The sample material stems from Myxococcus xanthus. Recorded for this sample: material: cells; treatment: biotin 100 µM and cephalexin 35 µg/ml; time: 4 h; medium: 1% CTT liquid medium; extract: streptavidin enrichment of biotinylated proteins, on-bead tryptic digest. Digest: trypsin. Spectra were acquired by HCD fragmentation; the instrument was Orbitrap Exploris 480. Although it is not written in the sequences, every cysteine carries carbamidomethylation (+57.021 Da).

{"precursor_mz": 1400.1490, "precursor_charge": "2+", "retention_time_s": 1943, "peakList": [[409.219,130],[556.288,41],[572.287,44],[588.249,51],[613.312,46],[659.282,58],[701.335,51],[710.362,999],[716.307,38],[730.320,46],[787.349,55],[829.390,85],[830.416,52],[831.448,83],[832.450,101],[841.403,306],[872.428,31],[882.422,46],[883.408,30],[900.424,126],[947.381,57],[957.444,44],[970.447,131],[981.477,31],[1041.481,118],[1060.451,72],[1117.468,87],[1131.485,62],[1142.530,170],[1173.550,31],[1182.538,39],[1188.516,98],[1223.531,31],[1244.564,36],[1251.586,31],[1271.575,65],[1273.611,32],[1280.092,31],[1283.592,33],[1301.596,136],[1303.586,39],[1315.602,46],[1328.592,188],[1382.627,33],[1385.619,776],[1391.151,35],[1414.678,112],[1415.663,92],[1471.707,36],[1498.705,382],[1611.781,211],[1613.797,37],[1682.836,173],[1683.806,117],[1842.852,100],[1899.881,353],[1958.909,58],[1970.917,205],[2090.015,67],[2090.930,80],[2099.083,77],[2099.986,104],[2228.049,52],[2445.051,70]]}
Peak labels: y3 (409.219) | y4 (556.288) | y5 (613.312) | y6 (710.362) | y7 (841.403) | y8 (970.447) | y9 (1041.481) | y10 (1142.530) | y11 (1271.575) | y12 (1328.592) | y13 (1385.619) | y14 (1498.705) | y15 (1611.781) | y16 (1682.836) | y17 (1842.852) | y18 (1899.881) | y19 (1970.917) | y21 (2228.049) | y23 (2445.051) | b6 (572.287) | b7 (701.335) | b8 (829.390) | b9 (900.424) | b10 (957.444) | b11 (1117.468) | b12 (1188.516) | b13 (1301.596) | b14 (1414.678) | b15 (1471.707) | b20 (1958.909) | b9-H2O (882.422) | b9-NH3 (883.408) | b13-H2O (1283.592) | a9 (872.428) | a13 (1273.611) | parent-H2O++ (1391.151)
Proposed peptides:
1) GIALGCEQAGCALLGGETAEMPGFYAR (secure)
Precursor error: +0.3 ppm | Share of listed intensity explained: 78% | Cleavages seen: 20 of 26 | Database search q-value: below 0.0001 | Species: Myxococcus xanthus | Measured neutral mass: 2798.283 Da